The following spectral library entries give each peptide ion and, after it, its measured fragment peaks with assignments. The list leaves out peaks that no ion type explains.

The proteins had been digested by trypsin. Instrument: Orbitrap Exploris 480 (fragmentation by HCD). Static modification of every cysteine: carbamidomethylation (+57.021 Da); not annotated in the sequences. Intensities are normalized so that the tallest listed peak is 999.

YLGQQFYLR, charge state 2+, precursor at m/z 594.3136
120.0795; 78 (imm. F) / 136.0741; 999 (imm. Y) / 175.1166; 139 (y1+) / 249.1572; 559 (a2+) / 277.1518; 117 (b2+) / 288.2000; 73 (y2+) / 451.2599; 113 (y3+) / 598.3296; 159 (y4+) /
726.3823; 161 (y5+) / 854.4447; 105 (y6+) / 894.4304; 100 (y7-NH3+) / 911.4636; 927 (y7+) / 1024.5516; 93 (y8+)
Confidence: 99%

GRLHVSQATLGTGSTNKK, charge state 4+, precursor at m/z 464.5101
129.1025; 976 (y1-H2O+) / 147.1128; 259 (y1+) / 232.6398; 212 (b4++) / 325.6892; 179 (b6++) / 368.1997; 224 (y7++) / 380.7150; 337 (b7-H2O++) / 389.7202; 612 (b7++) / 425.2399; 628 (b8++) /
466.7573; 999 (b9-H2O++) / 475.7614; 634 (b9++) / 563.3454; 237 (b5+) / 634.3526; 687 (y6+) / 735.4035; 245 (y7+) / 774.4069; 198 (y8-H2O+) / 792.4203; 409 (y8+)
Confidence: 99%

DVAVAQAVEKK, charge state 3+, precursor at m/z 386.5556
129.1024; 141 (y1-H2O+) / 147.1132; 87 (y1+) / 187.1079; 999 (a2+) / 215.1026; 145 (b2+) / 275.2088; 97 (y2+) / 574.3555; 188 (y5+) / 685.3950; 87 (y6-NH3+) / 773.4498; 318 (y7+)
Confidence: 99%

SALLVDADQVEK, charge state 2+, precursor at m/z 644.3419
129.1006; 221 (y1-H2O+) / 131.0796; 182 (a2+) / 147.1107; 185 (y1+) / 159.0745; 379 (b2+) / 185.1622; 268 (int. LV-CO) / 199.1781; 207 (int. LL-CO) / 213.1574; 136 (int. LV) / 227.1715; 152 (int. LL) /
272.1568; 999 (b3+) / 276.1530; 100 (y2+) / 315.1266; 111 (int. ADQ) / 375.2197; 103 (y3+) / 385.2415; 159 (b4+) / 430.1498; 153 (int. DADQ) / 503.2772; 109 (y4+) / 618.2988; 102 (y5+) /
635.3391; 103 (parent-H2O++) / 689.3400; 223 (y6+) / 804.3639; 667 (y7+) / 903.4294; 798 (y8+) / 1016.5140; 348 (y9+)
Confidence: 99%